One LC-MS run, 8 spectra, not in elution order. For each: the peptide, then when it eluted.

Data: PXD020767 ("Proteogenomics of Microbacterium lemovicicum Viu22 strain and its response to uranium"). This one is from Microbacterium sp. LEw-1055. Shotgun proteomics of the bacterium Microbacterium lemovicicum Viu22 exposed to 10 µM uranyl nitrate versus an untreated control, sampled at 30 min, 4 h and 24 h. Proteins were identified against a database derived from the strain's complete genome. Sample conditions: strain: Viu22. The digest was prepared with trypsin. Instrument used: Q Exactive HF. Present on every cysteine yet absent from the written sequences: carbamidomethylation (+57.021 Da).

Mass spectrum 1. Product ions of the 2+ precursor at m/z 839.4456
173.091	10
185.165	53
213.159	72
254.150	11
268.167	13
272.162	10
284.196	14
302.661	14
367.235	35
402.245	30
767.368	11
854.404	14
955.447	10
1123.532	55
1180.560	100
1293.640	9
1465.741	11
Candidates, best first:
  IVATLGPATSSYDQVR, firm
Fragment ions:
- 173.091: internal-AT
- 185.165: a2
- 213.159: b2
- 254.150: internal-VAT-H2O
- 268.167: internal-LGP
- 272.162: internal-VAT
- 284.196: b3
- 367.235: b4-H2O
- 402.245: y3
- 767.368: y6
- 854.404: y7
- 955.447: y8
- 1123.532: y10
- 1180.560: y11
- 1293.640: y12
tR = 65.7 min

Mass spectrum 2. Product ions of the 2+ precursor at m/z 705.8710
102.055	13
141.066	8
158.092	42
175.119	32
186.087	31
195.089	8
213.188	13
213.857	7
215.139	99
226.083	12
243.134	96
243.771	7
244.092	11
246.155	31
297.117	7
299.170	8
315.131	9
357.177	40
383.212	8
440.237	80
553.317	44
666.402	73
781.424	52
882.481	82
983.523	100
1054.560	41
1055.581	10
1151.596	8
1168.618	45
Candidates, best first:
  LENATTDLLGHAR, firm
Fragment ions:
- 102.055: imm. E
- 158.092: y1-NH3
- 175.119: y1
- 186.087: internal-NA
- 195.089: internal-GH
- 215.139: a2
- 226.083: internal-EN-H2O
- 243.134: b2
- 244.092: internal-EN
- 246.155: y2
- 297.117: internal-ENA-H2O
- 315.131: internal-ENA
- 357.177: b3
- 383.212: y3
- 440.237: y4
- 553.317: y5
- 666.402: y6
- 781.424: y7
- 882.481: y8
- 983.523: y9
- 1054.560: y10
- 1151.596: y11-NH3
- 1168.618: y11
tR = 52.0 min

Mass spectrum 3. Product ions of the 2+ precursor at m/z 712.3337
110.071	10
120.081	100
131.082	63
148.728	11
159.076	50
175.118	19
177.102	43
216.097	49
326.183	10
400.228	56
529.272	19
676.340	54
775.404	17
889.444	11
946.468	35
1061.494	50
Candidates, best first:
  SAGFDGNVFEGPAR, firm
Fragment ions:
- 120.081: imm. F
- 131.082: a2
- 159.076: b2
- 175.118: y1
- 216.097: b3
- 326.183: y3-NH3
- 400.228: y4
- 529.272: y5
- 676.340: y6
- 775.404: y7
- 889.444: y8
- 946.468: y9
- 1061.494: y10
tR = 68.4 min

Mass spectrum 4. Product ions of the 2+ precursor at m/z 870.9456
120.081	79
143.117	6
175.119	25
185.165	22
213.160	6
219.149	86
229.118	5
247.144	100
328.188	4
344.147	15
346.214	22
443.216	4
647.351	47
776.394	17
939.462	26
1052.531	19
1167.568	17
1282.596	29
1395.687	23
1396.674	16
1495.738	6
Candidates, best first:
  FVVIDDLYEPFVER, firm
Fragment ions:
- 120.081: imm. F
- 175.119: y1
- 185.165: internal-VI-CO
- 213.160: internal-VI
- 219.149: a2
- 229.118: internal-ID
- 247.144: b2
- 328.188: internal-VID
- 344.147: internal-IDD
- 346.214: b3
- 443.216: internal-VIDD
- 647.351: y5
- 776.394: y6
- 939.462: y7
- 1167.568: y9
- 1282.596: y10
- 1395.687: y11
tR = 116.8 min

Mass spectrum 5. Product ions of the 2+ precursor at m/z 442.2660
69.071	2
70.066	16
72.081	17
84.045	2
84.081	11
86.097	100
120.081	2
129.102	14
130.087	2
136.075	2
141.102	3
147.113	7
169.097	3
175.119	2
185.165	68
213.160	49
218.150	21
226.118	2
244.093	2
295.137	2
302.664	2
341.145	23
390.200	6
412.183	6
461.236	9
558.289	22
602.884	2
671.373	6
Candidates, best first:
  LVIPAGDAK, firm
Fragment ions:
- 70.066: imm. P
- 72.081: imm. V
- 84.081: imm. K-NH3
- 86.097: imm. L/I
- 129.102: y1-H2O
- 130.087: y1-NH3
- 141.102: internal-PA-CO
- 147.113: y1
- 169.097: internal-PA
- 185.165: a2
- 213.160: b2
- 218.150: y2
- 226.118: internal-PAG
- 244.093: internal-AGD
- 341.145: internal-PAGD
- 390.200: y4
- 412.183: internal-PAGDA
- 461.236: y5
- 558.289: y6
- 671.373: y7
tR = 42.7 min

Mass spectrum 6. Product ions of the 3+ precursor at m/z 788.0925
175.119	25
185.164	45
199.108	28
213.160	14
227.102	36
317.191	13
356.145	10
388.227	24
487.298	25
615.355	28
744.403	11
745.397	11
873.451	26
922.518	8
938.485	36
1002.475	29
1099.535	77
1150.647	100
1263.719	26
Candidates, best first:
  VLVERPDLLDLPEEEQVAAAR, firm
Fragment ions:
- 175.119: y1
- 185.164: a2
- 199.108: internal-PE-CO
- 213.160: b2
- 227.102: internal-PE
- 317.191: y3
- 356.145: internal-PEE
- 388.227: y4
- 487.298: y5
- 615.355: y6
- 744.403: y7
- 873.451: y8
- 922.518: b8
- 938.485: b16(2+)
- 1002.475: y9
- 1099.535: y10
- 1150.647: b10
- 1263.719: b11
tR = 90.8 min

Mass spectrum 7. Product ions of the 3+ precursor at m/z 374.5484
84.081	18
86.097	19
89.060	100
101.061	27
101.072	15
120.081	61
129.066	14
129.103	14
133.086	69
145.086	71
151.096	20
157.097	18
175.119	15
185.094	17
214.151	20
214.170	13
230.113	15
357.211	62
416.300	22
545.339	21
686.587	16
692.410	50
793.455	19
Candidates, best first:
  VGATTFELRK, firm
Fragment ions:
- 84.081: imm. K-NH3
- 86.097: imm. L/I
- 120.081: imm. F
- 129.103: a2
- 157.097: b2
- 230.113: internal-GAT
- 416.300: y3
- 545.339: y4
- 692.410: y5
- 793.455: y6
tR = 40.5 min

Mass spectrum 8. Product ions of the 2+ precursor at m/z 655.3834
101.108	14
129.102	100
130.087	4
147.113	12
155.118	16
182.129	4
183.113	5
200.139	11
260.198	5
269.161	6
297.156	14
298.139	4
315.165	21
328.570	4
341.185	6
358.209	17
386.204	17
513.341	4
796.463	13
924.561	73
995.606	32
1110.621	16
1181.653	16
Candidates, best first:
  KADAPASRPGVLK, firm
Fragment ions:
- 101.108: a1
- 129.102: y1-H2O
- 130.087: y1-NH3
- 147.113: y1
- 182.129: b2-H2O
- 183.113: b2-NH3
- 200.139: b2
- 260.198: y2
- 297.156: b3-H2O
- 298.139: b3-NH3
- 315.165: b3
- 358.209: a4
- 386.204: b4
- 513.341: y5
- 924.561: y9
- 995.606: y10
- 1110.621: y11
- 1181.653: y12
tR = 16.2 min